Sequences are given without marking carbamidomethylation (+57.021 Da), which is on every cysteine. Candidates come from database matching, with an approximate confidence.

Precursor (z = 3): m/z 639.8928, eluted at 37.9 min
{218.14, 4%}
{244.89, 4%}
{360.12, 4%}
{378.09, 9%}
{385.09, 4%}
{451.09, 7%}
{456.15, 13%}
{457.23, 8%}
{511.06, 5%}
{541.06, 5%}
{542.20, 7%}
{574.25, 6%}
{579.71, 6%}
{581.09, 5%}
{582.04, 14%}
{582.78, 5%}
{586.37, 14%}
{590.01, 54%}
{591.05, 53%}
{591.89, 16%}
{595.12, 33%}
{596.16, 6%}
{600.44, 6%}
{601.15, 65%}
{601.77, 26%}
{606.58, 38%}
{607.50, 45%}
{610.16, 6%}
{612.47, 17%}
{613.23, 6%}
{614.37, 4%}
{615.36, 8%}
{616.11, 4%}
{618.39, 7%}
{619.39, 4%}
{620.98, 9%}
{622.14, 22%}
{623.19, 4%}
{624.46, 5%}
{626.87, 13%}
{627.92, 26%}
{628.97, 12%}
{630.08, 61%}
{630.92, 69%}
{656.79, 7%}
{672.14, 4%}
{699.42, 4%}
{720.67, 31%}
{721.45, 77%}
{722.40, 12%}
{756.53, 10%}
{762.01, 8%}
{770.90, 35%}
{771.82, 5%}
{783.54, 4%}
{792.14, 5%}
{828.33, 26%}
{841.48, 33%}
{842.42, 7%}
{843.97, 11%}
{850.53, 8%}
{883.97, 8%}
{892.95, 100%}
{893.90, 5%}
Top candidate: RGGGSGGGDES(ph)EGEEVDED (65%); or RGGGS(ph)GGGDESEGEEVDED (20%)
The doubt is over which residue is modified.
Species: Mus musculus | Neutral mass: 1916.657 Da
Identified fragments under the best match: 378.09 y3 | 792.14 y7 | 586.37 b8 | 656.79 b14(2+) | 721.45 b15(2+) | 770.90 b16(2+) | 828.33 b17(2+) | 892.95 b18(2+) | 360.12 y3-18 | 843.97 b18-98(2+) | 607.50 precursor-98(3+)

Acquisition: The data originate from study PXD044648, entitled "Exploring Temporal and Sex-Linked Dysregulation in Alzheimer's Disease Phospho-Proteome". This one is from Mus musculus. The sample: material: hippocampus; time: 9 months of age; extract: TiO2-enriched phosphopeptides. Digested with trypsin. Fragmentation was carried out by CID, with LTQ Orbitrap Elite as the instrument. MS2 resolution: low (0.5 m/z tolerance).